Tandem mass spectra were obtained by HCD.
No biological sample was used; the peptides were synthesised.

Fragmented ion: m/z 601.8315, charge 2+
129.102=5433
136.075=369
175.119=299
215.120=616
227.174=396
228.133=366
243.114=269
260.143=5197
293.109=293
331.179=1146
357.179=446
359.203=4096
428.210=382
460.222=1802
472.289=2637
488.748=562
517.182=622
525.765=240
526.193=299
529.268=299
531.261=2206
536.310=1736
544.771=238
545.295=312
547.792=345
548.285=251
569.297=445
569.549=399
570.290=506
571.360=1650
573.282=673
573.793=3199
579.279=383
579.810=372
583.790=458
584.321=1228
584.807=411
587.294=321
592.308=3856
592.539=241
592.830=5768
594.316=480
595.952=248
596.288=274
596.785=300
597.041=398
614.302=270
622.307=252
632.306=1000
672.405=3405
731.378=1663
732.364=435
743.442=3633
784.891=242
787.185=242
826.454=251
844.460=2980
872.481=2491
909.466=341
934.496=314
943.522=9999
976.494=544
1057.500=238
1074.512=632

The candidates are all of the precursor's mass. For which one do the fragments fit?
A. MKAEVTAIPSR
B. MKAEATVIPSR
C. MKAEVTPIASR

B.

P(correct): 99%
Ions assigned:
y1: 175.119
b2-NH3: 243.114
b2: 260.143
b3: 331.179
y3: 359.203
b4: 460.222
y4: 472.289
b5: 531.261
y10++: 536.310
y5: 571.360
precursor-H2O++: 592.830
b6-H2O: 614.302
b6: 632.306
y6: 672.405
b7: 731.378
y7: 743.442
b8-H2O: 826.454
b8: 844.460
y8: 872.481
y9: 943.522